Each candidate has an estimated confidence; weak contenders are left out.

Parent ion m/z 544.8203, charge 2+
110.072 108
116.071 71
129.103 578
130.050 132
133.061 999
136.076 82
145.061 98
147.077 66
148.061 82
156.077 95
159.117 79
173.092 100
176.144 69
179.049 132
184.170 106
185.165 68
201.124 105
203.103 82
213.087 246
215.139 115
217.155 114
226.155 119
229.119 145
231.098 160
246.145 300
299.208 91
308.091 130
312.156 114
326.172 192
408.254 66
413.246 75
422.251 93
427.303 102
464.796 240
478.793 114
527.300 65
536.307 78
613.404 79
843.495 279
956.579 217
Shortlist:
- KGIKSVTELN (99%)
Calculated monoisotopic mass: 1087.6237 Da
Precursor mass error: +2.1 ppm
Share of listed intensity explained: 51%
Bonds covered: 5 of 9
Order not fixed by the main ion series: K1-I3, S5-V6, T7-E8
Peak assignments: y(1) at 133.061, internal-VT at 201.124, internal-TE-CO at 203.103, internal-TE-H2O at 213.087, y(2)-NH3 at 229.119, internal-TE at 231.098, y(2) at 246.145, b(3) at 299.208, b(8)-H2O++ at 413.246, b(8)++ at 422.251, b(4) at 427.303, b(9)++ at 478.793, precursor-NH3++ at 536.307, b(6) at 613.404, b(8) at 843.495, b(9) at 956.579

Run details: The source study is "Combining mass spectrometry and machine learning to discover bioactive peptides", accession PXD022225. Material from Mus musculus was analysed. Heat-stabilized tissue extracted with 0.5% acetic acid or 6 M urea, 10 kDa MWCO filtration, C8 StageTips, no reduction/alkylation; nano-LC C18 160 min gradient on Q Exactive/QE HF, top6 HCD DDA. No protease step here; the peptides were measured undigested. Acquired with HCD fragmentation.